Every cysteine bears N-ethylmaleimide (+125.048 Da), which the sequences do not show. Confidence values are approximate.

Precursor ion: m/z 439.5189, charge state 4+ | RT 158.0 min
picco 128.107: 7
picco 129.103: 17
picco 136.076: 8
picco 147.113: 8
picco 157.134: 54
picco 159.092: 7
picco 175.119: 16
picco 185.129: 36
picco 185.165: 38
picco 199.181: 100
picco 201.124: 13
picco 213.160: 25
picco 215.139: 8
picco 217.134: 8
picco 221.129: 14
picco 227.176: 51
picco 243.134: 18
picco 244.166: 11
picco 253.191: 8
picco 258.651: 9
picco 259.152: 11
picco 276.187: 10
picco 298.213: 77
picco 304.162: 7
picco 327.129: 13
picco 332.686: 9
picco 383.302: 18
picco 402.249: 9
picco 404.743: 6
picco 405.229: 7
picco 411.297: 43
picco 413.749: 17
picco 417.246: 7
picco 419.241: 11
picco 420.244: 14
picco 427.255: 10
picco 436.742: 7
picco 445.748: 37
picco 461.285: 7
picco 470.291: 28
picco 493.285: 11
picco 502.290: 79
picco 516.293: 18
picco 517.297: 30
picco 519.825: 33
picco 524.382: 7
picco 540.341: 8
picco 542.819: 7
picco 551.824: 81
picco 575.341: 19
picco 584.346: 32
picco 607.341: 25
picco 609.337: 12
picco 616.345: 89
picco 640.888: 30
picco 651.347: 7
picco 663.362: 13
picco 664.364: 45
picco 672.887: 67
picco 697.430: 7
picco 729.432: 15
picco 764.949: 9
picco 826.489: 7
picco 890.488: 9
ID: LIALIEVLSQKRM(ox)PK
Est. probability: 99%
Modifications: oxidation on M13 | Calculated mass: 1754.0488 Da | Mass error: -1.3 ppm | Cleavages seen: 9 of 14 | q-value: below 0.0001 | Protein match: Filamin-A (cher, Q9VEN1) | Organism: Drosophila melanogaster | Measured neutral mass: 1754.046 Da | Residues the ladder does not order: S9-M13
Fragment annotation: 147.113 y1; 244.166 y2; 890.488 y7; 445.748 y7++; 502.290 y8++; 551.824 y9++; 616.345 y10++; 672.887 y11++; 729.432 y12++; 764.949 y13++; 227.176 b2; 298.213 b3; 411.297 b4; 524.382 b5; 129.103 y1-H2O; 826.489 y7-CH4SO; 413.749 y7-CH4SO++; 436.742 y7-H2O++; 470.291 y8-CH4SO++; 493.285 y8-H2O++; 519.825 y9-CH4SO++; 542.819 y9-H2O++; 584.346 y10-CH4SO++; 607.341 y10-H2O++; 640.888 y11-CH4SO++; 697.430 y12-CH4SO++; 199.181 a2; 383.302 a4; 157.134 internal-IA-CO; 185.129 internal-IA; 185.165 internal-VL-CO; 201.124 internal-LS; 213.160 internal-VL; 215.139 internal-IE-CO; 243.134 internal-IE; 427.255 internal-ALIE

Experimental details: The sample is from Drosophila melanogaster. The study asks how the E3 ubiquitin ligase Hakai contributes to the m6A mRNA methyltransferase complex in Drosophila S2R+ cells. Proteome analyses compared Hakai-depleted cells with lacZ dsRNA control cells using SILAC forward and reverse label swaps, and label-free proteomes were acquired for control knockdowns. The sample: strain: S2R+; material: cells; genotype: control knockdown (lacZ dsRNA). The proteins were cleaved with trypsin. Instrument: Q Exactive Plus; fragmentation: HCD.